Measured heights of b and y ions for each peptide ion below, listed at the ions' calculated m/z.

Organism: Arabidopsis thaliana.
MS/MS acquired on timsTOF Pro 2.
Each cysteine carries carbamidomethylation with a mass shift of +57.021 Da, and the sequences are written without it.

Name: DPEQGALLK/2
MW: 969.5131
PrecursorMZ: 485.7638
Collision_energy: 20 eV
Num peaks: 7
501.340 80 y5
527.210 100 b5
629.398 98 y6
711.331 94 b7
758.441 79 y7
824.415 44 b8
855.493 59 y8

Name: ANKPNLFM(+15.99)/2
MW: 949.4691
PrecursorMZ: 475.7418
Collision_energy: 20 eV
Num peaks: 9
313.122 67 y2
426.206 6 y3
525.278 45 b5
540.249 90 y4
637.301 95 y5
638.362 81 b6
765.396 43 y6
785.430 100 b7
879.439 57 y7

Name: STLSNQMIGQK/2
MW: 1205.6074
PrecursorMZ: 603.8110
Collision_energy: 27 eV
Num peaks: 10
275.171 37 y2
332.193 35 y3
389.203 44 b4
445.277 20 y4
576.317 24 y5
631.305 24 b6
704.376 40 y6
818.419 73 y7
905.451 41 y8
1018.535 100 y9

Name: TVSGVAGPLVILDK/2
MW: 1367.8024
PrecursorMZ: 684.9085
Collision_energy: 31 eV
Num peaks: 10
375.224 86 y3
488.308 100 y4
515.282 52 b6
700.460 98 y6
782.441 65 b9
797.513 65 y7
854.535 86 y8
925.572 70 y9
1081.662 69 y11
1168.694 59 y12

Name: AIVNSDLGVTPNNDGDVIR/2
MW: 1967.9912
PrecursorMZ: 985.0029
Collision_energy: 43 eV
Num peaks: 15
288.203 100 y2
398.240 40 b4
485.272 98 b5
600.299 34 b6
713.383 75 b7
770.404 45 b8
869.473 71 b9
970.520 25 b10
999.485 56 y9
1100.533 83 y10
1199.601 25 y11
1256.623 69 y12
1369.707 29 y13
1484.734 41 y14
1571.766 69 y15

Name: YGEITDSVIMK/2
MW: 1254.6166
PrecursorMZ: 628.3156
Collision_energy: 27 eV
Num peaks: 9
221.092 87 b2
350.135 66 b3
463.219 6 b4
577.338 69 y5
793.412 100 y7
865.394 32 b8
906.496 45 y8
1092.561 56 y10
1109.518 29 b10

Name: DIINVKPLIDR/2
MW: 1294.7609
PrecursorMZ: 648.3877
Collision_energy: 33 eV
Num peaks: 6
456.245 53 b4
555.314 35 b5
613.367 78 y5
741.462 57 y6
840.530 100 y7
954.573 52 y8

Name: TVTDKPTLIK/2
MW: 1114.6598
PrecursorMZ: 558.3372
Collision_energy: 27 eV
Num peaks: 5
571.381 100 y5
699.476 50 y6
814.503 70 y7
915.551 64 y8
969.562 54 b9

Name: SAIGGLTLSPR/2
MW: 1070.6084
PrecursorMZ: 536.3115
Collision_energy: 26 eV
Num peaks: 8
272.160 64 b3
472.288 62 y4
573.336 83 y5
686.420 66 y6
743.441 100 y7
800.451 52 b9
800.462 87 y8
913.547 84 y9

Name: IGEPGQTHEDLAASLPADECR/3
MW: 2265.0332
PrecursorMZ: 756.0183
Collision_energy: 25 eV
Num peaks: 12
374.158 11 y6^2
545.253 60 y10^2
579.219 13 y4
650.256 25 y5
660.315 44 b13^2
703.831 72 b14^2
747.309 100 y6
760.373 67 b15^2
947.425 38 y8
983.950 53 y18^2
1018.462 44 y9
1406.655 5 b14

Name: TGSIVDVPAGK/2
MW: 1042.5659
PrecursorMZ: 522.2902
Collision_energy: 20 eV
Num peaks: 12
246.108 66 b3
359.193 51 b4
372.224 60 y4
458.261 50 b5
471.293 40 y5
586.320 100 y6
672.356 26 b7
685.388 53 y7
769.409 24 b8
798.472 50 y8
885.504 21 y9
942.525 53 y10